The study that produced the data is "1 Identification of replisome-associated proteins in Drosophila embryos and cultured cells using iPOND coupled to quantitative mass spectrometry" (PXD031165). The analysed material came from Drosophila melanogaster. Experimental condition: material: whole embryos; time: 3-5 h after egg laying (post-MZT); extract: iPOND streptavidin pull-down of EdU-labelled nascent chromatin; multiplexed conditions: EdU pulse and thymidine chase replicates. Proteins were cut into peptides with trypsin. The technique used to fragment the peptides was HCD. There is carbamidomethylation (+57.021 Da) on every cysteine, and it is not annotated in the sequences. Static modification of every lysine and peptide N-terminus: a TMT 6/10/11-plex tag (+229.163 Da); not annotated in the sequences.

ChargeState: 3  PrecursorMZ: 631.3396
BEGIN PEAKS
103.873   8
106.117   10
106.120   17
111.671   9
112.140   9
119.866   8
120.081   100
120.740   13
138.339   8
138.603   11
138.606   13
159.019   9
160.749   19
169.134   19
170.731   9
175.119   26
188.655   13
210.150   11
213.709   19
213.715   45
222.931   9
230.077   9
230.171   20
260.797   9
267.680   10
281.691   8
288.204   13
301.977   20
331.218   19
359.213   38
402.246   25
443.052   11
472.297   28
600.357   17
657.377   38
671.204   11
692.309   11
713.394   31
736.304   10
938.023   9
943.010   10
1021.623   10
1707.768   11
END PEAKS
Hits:
- EIQGFFDIPVDNLR	firm, 99%
Mods: only the fixed ones
Chemical formula: C84[13C]4H135N20[15N]O25
Theoretical neutral mass: 1891.0043 Da
Precursor error: -3.8 ppm
Intensity explained: 48%
Bonds covered: 8 of 13
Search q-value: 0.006
Source protein: GH23275p (Dmel\CG2246, Q9VA53)
Location: 157-170
Neutral mass: 1890.997 Da
Peak identities: 120.081 (immonium F), 175.119 (y1), 230.077 (internal DN), 230.171 (tag ion), 288.204 (y2), 331.218 (a1), 359.213 (b1), 402.246 (y3), 472.297 (b2), 600.357 (b3), 657.377 (b4), 713.394 (y6)